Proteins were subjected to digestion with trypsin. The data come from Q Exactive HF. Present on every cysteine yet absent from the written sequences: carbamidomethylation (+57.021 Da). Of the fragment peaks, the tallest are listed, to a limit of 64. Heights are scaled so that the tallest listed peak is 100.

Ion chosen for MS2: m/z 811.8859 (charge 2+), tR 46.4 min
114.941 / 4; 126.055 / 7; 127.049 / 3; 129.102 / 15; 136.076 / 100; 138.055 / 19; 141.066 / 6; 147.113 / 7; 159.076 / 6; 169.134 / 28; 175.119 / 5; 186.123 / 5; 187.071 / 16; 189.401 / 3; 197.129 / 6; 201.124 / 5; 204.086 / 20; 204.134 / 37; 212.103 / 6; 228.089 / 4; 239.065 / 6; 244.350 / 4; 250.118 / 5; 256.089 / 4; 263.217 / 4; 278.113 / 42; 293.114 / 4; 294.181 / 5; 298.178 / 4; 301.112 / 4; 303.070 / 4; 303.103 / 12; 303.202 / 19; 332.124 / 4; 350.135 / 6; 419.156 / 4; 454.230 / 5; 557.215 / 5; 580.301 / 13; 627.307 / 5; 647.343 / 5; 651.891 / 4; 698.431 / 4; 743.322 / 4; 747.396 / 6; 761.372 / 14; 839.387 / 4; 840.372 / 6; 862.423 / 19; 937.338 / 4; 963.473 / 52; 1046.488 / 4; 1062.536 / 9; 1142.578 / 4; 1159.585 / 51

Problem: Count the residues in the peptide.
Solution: A total of 15 residues.

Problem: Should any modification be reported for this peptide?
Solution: No, none to report.

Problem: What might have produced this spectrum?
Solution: GEYNPVTTNNTEVGK, 99%

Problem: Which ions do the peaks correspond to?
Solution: y1 +K 147.113; y2 +G 204.134; y3 +V 303.202; y6 +NTE 647.343; y9 +TTN 963.473; y10 +V 1062.536; y11 +P 1159.585; y11++ 580.301; b2 +GE 187.071; b3 +Y 350.135; y1-H2O 129.102; y2-H2O 186.123; y11-NH3 1142.578; b3-H2O 332.124; a2 159.076; int PV-CO 169.134; int PV 197.129; int VT 201.124; int NP 212.103; int YN-CO 250.118; int YN 278.113; int EY 293.114; int PVT 298.178; int PVTTNN 627.307; imm. Y 136.076

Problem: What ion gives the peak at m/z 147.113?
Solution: Peak at m/z 147.113, assigned y1: the last residue (K), charge 1+.

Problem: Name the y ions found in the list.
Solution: y1, y2, y3, y6, y9, y10 and y11.